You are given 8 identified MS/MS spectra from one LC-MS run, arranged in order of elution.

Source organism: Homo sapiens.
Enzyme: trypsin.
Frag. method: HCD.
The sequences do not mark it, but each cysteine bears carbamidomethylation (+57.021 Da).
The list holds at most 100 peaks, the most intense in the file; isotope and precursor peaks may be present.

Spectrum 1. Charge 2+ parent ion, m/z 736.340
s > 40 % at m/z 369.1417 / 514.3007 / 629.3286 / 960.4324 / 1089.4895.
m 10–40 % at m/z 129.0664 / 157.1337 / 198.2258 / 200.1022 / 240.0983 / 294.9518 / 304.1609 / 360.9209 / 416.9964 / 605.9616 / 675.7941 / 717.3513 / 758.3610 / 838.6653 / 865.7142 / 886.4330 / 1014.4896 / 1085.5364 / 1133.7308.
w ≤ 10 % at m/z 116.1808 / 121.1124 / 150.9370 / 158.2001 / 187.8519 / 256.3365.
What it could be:
1. EQQ(+0.98)AQQEDPIER (highly likely)
2. EQ(+0.98)QAQQEDPIER (less likely)
These differ only in where the modification sits.
Mods: deamidation on Q3
Molecular formula: C59H94N18O26
Matched intensity: 51%
Species: Homo sapiens
Order not fixed by the main ion series: E1-Q3, P9-I10, E11-R12
Peak labels (top candidate):
y(4) 514.3007
b(3)-H2O 369.1417
y(5) 629.3286
b(2)-H2O 240.0983
y(6) 758.3610
y(7) 886.4330
y(8) 1014.4896
y(9) 1085.5364
int. AQ 200.1022
y(2) 304.1609

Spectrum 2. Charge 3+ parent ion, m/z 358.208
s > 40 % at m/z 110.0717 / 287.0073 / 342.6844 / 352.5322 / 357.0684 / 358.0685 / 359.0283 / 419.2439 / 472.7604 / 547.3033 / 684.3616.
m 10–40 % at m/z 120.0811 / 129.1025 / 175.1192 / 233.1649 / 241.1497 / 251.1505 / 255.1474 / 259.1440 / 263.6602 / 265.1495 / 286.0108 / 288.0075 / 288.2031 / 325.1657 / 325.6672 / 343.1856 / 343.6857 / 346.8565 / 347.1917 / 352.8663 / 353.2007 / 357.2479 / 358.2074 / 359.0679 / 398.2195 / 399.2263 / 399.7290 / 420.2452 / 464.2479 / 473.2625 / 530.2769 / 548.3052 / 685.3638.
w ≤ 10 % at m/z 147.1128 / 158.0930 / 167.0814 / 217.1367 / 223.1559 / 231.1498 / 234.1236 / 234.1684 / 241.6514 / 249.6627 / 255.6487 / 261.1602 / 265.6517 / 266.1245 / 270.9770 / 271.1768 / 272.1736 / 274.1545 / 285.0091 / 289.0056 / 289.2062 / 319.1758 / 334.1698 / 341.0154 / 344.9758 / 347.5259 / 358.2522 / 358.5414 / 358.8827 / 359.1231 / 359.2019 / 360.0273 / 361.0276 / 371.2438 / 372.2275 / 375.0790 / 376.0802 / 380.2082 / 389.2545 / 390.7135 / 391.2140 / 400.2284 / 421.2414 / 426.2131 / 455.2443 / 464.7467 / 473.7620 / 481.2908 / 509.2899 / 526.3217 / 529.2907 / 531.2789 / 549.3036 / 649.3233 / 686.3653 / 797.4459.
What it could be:
1. KFLHQMIR (almost certain)
Mods: none
Molecular formula: C49H81N15O10S
Matched intensity: 59%
Species: Homo sapiens
Order not fixed by the main ion series: none
Peak labels:
y(5)++ 342.6844
y(4) 547.3033
Imm-H 110.0717
y(3) 419.2439
y(7)++ 472.7604
y(5) 684.3616
precursor-NH3+++ 352.5322
y(1) 175.1192
y(5)++ isotope 343.1856
precursor-NH3+++ isotope 352.8663
Imm-F 120.0811
y(6)++ 399.2263
y(2) 288.2031
y(7)++ isotope 473.2625
y(4) isotope 548.3052
int. FL-CO 233.1649
y(5) isotope 685.3638
y(4)-NH3 530.2769
int. LH 251.1505
y(7)-NH3++ 464.2479
int. FLH 398.2195
b(2)-NH3 259.1440
precursor-NH3+++ 2nd isotope 353.2007
b(4)++ 263.6602
y(3) isotope 420.2452
y(5)++ 2nd isotope 343.6857
precursor+++ 358.2074
b(4)-NH3++ 255.1474
y(6)++ isotope 399.7290
b(5)-NH3++ 319.1758
y(7)++ 2nd isotope 473.7620
y(7)-NH3++ isotope 464.7467
y(4)-H2O 529.2907
b(4)-NH3 509.2899
y(4) 2nd isotope 549.3036
b(3)-NH3 372.2275
precursor+++ isotope 358.5414
y(6)-NH3++ 390.7135
y(2)-NH3 271.1768
int. LH-CO 223.1559
int. HQ 266.1245
y(1)-NH3 158.0930
y(6)-NH3++ isotope 391.2140
y(5) 2nd isotope 686.3653
int. FL 261.1602
b(3) 389.2545
y(4)-NH3 isotope 531.2789
y(6) 797.4459
b(4)-NH3++ isotope 255.6487
int. FL-CO isotope 234.1684
y(6)++ 2nd isotope 400.2284
b(3)-H2O 371.2438
y(5)-NH3++ 334.1698
y(2) isotope 289.2062
y(4)++ 274.1545

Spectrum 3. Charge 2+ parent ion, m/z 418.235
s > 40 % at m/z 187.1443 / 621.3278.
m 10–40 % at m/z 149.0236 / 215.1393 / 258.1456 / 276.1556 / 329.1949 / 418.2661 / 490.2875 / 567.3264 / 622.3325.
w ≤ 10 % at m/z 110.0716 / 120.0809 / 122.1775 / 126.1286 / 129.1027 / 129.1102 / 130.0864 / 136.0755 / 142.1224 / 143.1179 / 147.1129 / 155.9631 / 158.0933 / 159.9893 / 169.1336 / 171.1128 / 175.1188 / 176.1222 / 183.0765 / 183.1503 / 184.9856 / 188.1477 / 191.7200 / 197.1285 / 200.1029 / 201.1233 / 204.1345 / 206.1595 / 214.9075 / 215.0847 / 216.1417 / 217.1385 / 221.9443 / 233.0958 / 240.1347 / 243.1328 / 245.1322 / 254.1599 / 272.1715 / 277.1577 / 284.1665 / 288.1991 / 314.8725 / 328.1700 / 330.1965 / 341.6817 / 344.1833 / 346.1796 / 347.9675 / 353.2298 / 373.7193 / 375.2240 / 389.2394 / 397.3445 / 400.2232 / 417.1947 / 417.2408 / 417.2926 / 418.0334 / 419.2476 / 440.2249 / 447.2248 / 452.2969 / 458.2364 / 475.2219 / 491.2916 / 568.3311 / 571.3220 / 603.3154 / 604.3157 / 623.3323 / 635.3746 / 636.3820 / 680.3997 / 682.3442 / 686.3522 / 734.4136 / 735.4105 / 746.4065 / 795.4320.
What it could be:
1. TLMTIEK (almost certain)
Mods: none
Molecular formula: C36H66N8O12S
Matched intensity: 66%
Species: Homo sapiens
Order not fixed by the main ion series: none
Peak labels:
a(2) 187.1443
y(5) 621.3278
b(2) 215.1393
y(5) isotope 622.3325
y(2) 276.1556
y(4) 490.2875
y(2)-H2O 258.1456
y(1) 147.1129
a(2) isotope 188.1477
y(1)-H2O 129.1027
b(3)-H2O 328.1700
y(3) 389.2394
y(6) 734.4136
y(5)-H2O 603.3154
y(5) 2nd isotope 623.3323
int. MT 233.0958
int. MT-H2O 215.0847
b(3) 346.1796
y(6) isotope 735.4105
int. MTIE 475.2219
int. IE 243.1328
y(1)-NH3 130.0864
b(2)-H2O 197.1285
y(4) isotope 491.2916
y(5)-H2O isotope 604.3157
int. TIE 344.1833
b(2) isotope 216.1417
b(4) 447.2248
y(2) isotope 277.1577
int. LM-CO 217.1385
int. LM 245.1322

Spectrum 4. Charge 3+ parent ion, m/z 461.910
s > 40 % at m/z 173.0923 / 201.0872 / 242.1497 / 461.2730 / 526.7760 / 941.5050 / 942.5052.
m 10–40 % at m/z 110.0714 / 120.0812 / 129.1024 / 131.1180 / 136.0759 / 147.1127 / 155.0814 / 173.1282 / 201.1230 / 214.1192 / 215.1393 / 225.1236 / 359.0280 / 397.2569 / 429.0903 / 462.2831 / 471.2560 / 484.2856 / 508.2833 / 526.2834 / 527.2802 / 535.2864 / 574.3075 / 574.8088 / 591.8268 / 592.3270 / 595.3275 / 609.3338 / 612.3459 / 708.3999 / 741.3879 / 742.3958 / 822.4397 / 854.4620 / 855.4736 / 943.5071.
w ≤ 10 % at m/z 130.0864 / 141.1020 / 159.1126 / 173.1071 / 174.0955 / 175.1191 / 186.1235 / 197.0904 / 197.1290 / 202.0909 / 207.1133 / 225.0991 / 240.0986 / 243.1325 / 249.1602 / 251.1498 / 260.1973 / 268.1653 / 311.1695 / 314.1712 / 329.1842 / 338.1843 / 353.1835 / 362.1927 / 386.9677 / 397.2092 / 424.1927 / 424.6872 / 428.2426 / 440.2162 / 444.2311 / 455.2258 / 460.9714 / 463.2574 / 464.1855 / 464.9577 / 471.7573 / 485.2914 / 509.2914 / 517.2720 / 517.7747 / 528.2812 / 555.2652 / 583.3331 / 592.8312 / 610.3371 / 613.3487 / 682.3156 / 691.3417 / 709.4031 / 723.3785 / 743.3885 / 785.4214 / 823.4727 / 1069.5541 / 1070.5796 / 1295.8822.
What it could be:
1. AELQSLEQSHLK picked at isotope +1 (highly likely)
Mods: none
Molecular formula: C59H99N17O21
Matched intensity: 60%
Species: Homo sapiens
Order not fixed by the main ion series: A1-E2, S5-L6
Peak labels:
a(2) 173.0923
b(2) 201.0872
y(8) 941.5050
y(9)-NH3++ 526.7760
y(8) isotope 942.5052
int. LQ 242.1497
y(6) 741.3879
y(5) 612.3459
y(9)-NH3++ isotope 527.2802
int. SL-CO 173.1282
y(9)-H2O++ 526.2834
y(6) isotope 742.3958
y(1)-H2O 129.1024
y(10)++ 591.8268
y(4) 484.2856
y(1) 147.1127
int. EL-H2O 225.1236
Imm-H 110.0714
y(8)++ 471.2560
y(10)++ isotope 592.3270
y(8) 2nd isotope 943.5071
y(3) 397.2569
y(9)++ 535.2864
int. EL-CO 215.1393
int. SL 201.1230
int. LQS 329.1842
y(1)-NH3 130.0864
y(4) isotope 485.2914
y(6)-H2O 723.3785
y(6)-H2O++ 362.1927
b(2) isotope 202.0909
int. EL 243.1325
b(3) 314.1712
int. HL 251.1498
y(2) 260.1973
int. LQS-H2O 311.1695
int. SH 225.0991
y(9) 1069.5541
y(10)++ 2nd isotope 592.8312
a(2) isotope 174.0955
int. SHL 338.1843
y(8)++ isotope 471.7573
y(5) isotope 613.3487

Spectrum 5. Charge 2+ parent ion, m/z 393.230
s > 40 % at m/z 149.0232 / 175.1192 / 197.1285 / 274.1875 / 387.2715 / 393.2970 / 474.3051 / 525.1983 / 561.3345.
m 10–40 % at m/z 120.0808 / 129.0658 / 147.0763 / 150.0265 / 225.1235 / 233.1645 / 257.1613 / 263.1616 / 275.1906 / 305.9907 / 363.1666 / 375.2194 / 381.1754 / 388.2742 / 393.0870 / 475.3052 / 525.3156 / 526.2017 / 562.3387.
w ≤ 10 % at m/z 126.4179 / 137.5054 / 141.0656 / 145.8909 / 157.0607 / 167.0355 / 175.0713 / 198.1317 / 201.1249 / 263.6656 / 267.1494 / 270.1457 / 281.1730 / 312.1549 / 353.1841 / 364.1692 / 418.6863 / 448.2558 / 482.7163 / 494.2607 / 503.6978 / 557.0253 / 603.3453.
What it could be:
1. (-17.03)-QLSSLVR (almost certain)
Mods: cyclisation to pyroglutamate on the N-terminus
Molecular formula: C34H60N10O11
Matched intensity: 62%
Species: Homo sapiens
Order not fixed by the main ion series: Q1-L2
Peak labels:
y(3) 387.2715
y(4) 474.3051
y(2) 274.1875
y(1) 175.1192
a(2) 197.1285
y(5) 561.3345
b(2) 225.1235
y(5) isotope 562.3387
int. SS-CO 147.0763
y(3) isotope 388.2742
b(4)-H2O 381.1754
y(2) isotope 275.1906
y(4) isotope 475.3052
y(2)-NH3 257.1613
int. SS 175.0713
y(5)++ 281.1730
a(2) isotope 198.1317
b(5)-H2O 494.2607
int. SS-H2O 157.0607
b(3) 312.1549
int. LS 201.1249

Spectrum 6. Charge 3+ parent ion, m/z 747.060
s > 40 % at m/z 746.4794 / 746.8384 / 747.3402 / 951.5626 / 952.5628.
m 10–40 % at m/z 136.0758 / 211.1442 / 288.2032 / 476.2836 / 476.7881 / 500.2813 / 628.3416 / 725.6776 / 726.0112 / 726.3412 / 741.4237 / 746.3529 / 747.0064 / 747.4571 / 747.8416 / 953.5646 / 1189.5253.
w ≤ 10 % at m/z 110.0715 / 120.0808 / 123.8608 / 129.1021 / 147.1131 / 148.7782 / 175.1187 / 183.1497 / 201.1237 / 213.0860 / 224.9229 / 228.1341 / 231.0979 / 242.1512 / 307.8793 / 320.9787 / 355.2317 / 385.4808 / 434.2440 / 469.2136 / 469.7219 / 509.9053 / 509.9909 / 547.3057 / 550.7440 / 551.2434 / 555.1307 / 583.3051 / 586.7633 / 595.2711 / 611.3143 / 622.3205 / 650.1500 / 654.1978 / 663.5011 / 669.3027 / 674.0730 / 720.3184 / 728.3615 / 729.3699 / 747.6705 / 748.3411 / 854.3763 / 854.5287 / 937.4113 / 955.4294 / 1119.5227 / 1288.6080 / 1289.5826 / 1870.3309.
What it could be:
1. MQ(+0.98)HSLAGQTYAVPLIQPDLR (highly likely)
Mods: deamidation on Q2
Molecular formula: C99H159N27O30S
Matched intensity: 45%
Order not fixed by the main ion series: M1-A6, G7-Q8, Y10-A11, P13-L14, P17-D18
Peak labels:
y(8) 951.5626
y(8) isotope 952.5628
Imm-Y 136.0758
y(2) 288.2032
y(8) 2nd isotope 953.5646
y(8)++ 476.2836
y(6) 741.4237
int. PL 211.1442
y(5) 628.3416
b(11) 1189.5253
y(8)++ isotope 476.7881
y(4) 500.2813
b(9)-H2O 937.4113
b(12) 1288.6080
b(6) 669.3027
b(9)-H2O++ 469.2136
b(8) 854.3763
y(1) 175.1187
int. PL-CO 183.1497
b(10)-H2O++ 550.7440
b(9) 955.4294
y(5)-NH3 611.3143
b(11)++ 595.2711
b(10)-H2O++ isotope 551.2434
int. LIQ 355.2317
Imm-H 110.0715
int. PD 213.0860
int. IQ 242.1512
int. SL 201.1237

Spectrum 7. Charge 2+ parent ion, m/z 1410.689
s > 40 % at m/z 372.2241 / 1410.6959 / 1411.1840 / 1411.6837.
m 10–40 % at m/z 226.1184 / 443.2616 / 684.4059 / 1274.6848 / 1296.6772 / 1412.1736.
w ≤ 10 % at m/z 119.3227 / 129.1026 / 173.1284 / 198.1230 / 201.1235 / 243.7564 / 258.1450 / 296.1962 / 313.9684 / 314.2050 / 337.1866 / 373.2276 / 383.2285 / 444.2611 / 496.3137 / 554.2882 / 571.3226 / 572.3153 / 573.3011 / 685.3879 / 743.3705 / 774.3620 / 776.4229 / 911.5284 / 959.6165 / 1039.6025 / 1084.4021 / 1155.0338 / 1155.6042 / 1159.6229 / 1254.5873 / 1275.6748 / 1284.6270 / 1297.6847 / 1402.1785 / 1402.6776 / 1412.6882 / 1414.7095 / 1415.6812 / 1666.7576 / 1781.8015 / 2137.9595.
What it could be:
1. TVLSLFDEEEDKMEDQNIIQAPQK (highly likely)
Mods: none
Molecular formula: C121H194N30O45S
Matched intensity: 45%
Order not fixed by the main ion series: T1-V2, S4-D7, E8-K12, M13-E14, N17-I18, P22-K24
Peak labels:
y(3) 372.2241
precursor++ 1410.6959
y(4) 443.2616
int. PQ 226.1184
y(6) 684.4059
b(2) 201.1235
precursor-NH3++ isotope 1402.6776
b(4)-H2O 383.2285
a(2) 173.1284
y(5) 571.3226
y(9) 1039.6025
b(15) 1781.8015
y(3) isotope 373.2276
y(5)-NH3 554.2882
y(4) isotope 444.2611
precursor-NH3++ 1402.1785
b(5)-H2O 496.3137
b(14) 1666.7576
y(2)-NH3 258.1450
y(8) 911.5284
int. PQ-CO 198.1230
b(7) 776.4229
y(12) 1414.7095
b(3) 314.2050
b(3)-H2O 296.1962
y(1)-H2O 129.1026

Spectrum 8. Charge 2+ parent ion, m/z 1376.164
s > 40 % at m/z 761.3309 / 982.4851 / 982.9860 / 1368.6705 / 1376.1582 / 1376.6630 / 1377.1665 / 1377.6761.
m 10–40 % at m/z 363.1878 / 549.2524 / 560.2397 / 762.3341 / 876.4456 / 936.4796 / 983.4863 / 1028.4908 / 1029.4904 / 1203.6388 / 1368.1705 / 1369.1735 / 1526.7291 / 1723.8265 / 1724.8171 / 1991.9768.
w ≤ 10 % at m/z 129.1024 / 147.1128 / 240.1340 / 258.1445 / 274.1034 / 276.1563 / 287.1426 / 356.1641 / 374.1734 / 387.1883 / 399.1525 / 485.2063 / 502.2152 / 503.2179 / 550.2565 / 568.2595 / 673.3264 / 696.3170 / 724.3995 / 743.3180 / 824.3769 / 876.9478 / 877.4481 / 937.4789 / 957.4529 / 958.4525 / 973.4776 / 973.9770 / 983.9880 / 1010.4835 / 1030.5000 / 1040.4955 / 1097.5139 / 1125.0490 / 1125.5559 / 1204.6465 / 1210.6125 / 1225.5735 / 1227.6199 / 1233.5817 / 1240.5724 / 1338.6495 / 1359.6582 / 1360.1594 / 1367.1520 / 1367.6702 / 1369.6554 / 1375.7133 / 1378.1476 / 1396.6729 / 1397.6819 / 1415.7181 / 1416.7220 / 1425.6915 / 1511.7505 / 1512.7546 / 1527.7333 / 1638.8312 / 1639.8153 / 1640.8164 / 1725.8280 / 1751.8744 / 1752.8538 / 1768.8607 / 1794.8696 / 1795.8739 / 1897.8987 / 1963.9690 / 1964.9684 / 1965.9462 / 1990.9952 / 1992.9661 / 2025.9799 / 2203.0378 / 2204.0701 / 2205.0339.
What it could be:
1. (+42.01)-MISEGLDPDLLERPDAPVPDGESEK (highly likely)
Mods: acetylation on the N-terminus
Molecular formula: C117H187N29O45S
Matched intensity: 74%
Species: Homo sapiens
Order not fixed by the main ion series: M1-I2, P8-D9, L10-E12, P14-D15, P17-V18, P19-D20, G21-E22
Peak labels:
precursor++ isotope 1376.6630
precursor++ 2nd isotope 1377.1665
y(18)++ isotope 982.9860
y(18)++ 982.4851
precursor++ 3rd isotope 1377.6761
precursor++ 1376.1582
y(7) 761.3309
y(18)++ 2nd isotope 983.4863
y(5) 549.2524
y(10) 1028.4908
y(7) isotope 762.3341
b(15) 1723.8265
b(15) isotope 1724.8171
y(10) isotope 1029.4904
b(5) 560.2397
y(16)++ 876.4456
y(3) 363.1878
b(18) 1990.9952
y(18) 1963.9690
y(18) isotope 1964.9684
y(16)++ isotope 876.9478
y(18)++ 3rd isotope 983.9880
y(5) isotope 550.2565
b(2) 287.1426
y(21)++ isotope 1125.5559
y(9) 957.4529
y(12) 1240.5724
b(15) 2nd isotope 1725.8280
y(7)-H2O 743.3180
b(4)-H2O 485.2063
int. SEG 274.1034
int. ISEG 387.1883
int. PDLLER 724.3995
b(20) 2203.0378
b(13) 1511.7505
b(3)-H2O 356.1641
y(10)-H2O 1010.4835
y(13) 1396.6729
y(1)-H2O 129.1024
y(16)++ 2nd isotope 877.4481
y(16) 1751.8744
y(9) isotope 958.4525
y(18)-H2O++ isotope 973.9770
y(21)++ 1125.0490
y(2) 276.1563
y(18)-H2O++ 973.4776
y(1) 147.1128
y(13) isotope 1397.6819
b(13) isotope 1512.7546
y(10) 2nd isotope 1030.5000
b(16) isotope 1795.8739
precursor-H2O++ 1367.1520
b(3) 374.1734
b(6) 673.3264
b(16) 1794.8696
y(2)-H2O 258.1445
int. PDGE 399.1525